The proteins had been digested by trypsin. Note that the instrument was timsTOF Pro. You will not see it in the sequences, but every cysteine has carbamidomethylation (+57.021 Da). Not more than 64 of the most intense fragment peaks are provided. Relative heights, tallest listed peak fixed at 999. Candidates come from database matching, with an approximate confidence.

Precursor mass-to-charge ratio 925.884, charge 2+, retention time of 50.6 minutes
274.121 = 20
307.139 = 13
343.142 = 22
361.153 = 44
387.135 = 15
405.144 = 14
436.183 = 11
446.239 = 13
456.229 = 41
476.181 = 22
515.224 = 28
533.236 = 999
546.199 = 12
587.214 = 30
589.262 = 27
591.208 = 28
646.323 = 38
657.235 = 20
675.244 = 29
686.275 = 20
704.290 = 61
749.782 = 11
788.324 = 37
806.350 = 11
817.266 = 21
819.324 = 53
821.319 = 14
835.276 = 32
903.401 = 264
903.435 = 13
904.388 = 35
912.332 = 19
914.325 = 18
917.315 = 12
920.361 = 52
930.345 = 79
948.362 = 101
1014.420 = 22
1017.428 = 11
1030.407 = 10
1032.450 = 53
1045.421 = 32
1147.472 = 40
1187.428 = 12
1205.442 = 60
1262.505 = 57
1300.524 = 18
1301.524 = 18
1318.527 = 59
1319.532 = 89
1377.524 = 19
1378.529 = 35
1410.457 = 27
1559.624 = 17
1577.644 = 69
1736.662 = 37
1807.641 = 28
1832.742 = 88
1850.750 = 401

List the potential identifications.
LCSLDDDEPCIPECK
Probability: 0.99

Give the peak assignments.
y4+ 533.236
p+ 1850.750
y7+ 903.401
b8+ 948.362
b11+ 13C 1319.532
b8-H2O+ 930.345
y13+ 1577.644
b6+ 704.290
b10+ 1205.442
b11+ 1318.527
y10+ 1262.505
y8+ 1032.450
b7+ 819.324
a8+ 920.361
b3+ 361.153
b4-H2O+ 456.229
y9+ 1147.472
y5+ 646.323
b9+ 1045.421
y4-H2O+ 515.224
b5+ 589.262
b3-H2O+ 343.142
internal CSLD 476.181
b6-H2O+ 686.275
b2+ 274.121
y11+ 1377.524
b11-H2O+ 13C 1301.524
b11-H2O+ 1300.524
y13-H2O+ 1559.624
internal EPC 387.135
y2+ 307.139
b10-H2O+ 1187.428
y3+ 436.183
y6+ 806.350